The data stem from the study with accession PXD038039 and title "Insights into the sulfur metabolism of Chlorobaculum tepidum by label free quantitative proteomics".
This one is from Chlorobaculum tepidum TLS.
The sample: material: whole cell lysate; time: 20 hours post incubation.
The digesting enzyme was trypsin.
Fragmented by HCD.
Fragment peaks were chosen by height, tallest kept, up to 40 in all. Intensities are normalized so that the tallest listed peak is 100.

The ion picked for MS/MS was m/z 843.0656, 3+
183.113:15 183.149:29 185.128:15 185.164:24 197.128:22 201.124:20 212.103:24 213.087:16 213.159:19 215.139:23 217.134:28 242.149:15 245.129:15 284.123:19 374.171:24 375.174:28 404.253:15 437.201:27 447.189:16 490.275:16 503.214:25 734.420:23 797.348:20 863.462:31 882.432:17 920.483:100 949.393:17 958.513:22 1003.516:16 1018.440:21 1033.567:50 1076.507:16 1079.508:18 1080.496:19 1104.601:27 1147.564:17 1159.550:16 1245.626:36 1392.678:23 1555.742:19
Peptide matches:
1. M[Oxidation]VHNGIEYGM[Oxidation]MQAIGEGFELLR, 40%
2. M[Oxidation]VHNGIEYGMM[Oxidation]QAIGEGFELLR, 30%
3. MVHNGIEYGM[Oxidation]M[Oxidation]QAIGEGFELLR, 15%
Protein: 6-phosphogluconate dehydrogenase, decarboxylating, putative (CT1874, Q8KBB5)
Location: 162-183
Observed mass: 2526.175 Da
Fragment assignments (best match):
y8 920.483
y9 1033.567
y7 863.462
y10 1104.601
y6 734.420
b2-64 183.113
internal AIG 242.149